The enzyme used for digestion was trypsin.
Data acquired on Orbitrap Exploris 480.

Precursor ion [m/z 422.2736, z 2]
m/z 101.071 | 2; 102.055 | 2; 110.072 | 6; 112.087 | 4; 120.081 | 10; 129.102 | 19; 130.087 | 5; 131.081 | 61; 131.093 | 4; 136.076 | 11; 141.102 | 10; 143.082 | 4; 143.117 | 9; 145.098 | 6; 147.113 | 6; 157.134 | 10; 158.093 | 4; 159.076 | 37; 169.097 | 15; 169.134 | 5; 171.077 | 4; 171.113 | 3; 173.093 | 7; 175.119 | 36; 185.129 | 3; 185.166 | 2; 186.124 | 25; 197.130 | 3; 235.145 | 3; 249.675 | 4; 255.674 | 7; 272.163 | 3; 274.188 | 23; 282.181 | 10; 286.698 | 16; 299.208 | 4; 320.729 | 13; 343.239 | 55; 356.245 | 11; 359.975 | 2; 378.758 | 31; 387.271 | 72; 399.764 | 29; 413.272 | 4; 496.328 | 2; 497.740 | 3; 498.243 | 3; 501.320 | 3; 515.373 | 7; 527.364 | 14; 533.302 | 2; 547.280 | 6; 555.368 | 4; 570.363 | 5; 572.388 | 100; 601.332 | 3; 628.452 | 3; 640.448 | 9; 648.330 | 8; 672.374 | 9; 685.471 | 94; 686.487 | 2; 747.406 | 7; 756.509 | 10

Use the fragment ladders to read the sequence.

The precursor is at m/z 422.2736, its charge is 2+, and its neutral mass is 842.533 Da.

The y series goes from the C-terminus, and its starting value is water plus a proton (19.018):
y1 175.119: +156.101 = R
y2 274.188: +99.069 = V
y3 387.271: +113.083 = L/I
y4 572.388: +185.117 = K(+57.02)
y5 685.471: +113.083 = L/I
y6 756.509: +71.038 = A
From the last y ion to the whole peptide (MH+): 87.03 = S

b ladder, read from the N-terminal end, beginning with a proton (1.007):
b2 159.076: +158.069 = a gap, perhaps A + S, or G + T
b3 272.163: +113.087 = L/I
b? 570.363: +298.200 = a stretch that the mass alone does not identify
Subtract the last b ion from the whole peptide (MH+, less water): 255.17 = a gap, perhaps R + V

The peptide SALK[Carbamidomethyl]LVR is the match, with a theoretical mass of 842.534 Da. These steps cannot tell L from I.

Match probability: 90%
Peak labels: 175.119 = y1+; 274.188 = y2+; 387.271 = y3+; 572.388 = y4+; 286.698 = y4++; 685.471 = y5+; 343.239 = y5++; 756.509 = y6+; 378.758 = y6++; 159.076 = b2+; 272.163 = b3+; 570.363 = b5+; 158.093 = y1-NH3+; 131.081 = a2+; 413.272 = prec-H2O++; 157.134 = internal AL-CO; 185.129 = internal AL; 299.208 = internal LK[Carbamidomethyl]; 112.087 = imm. R-NH3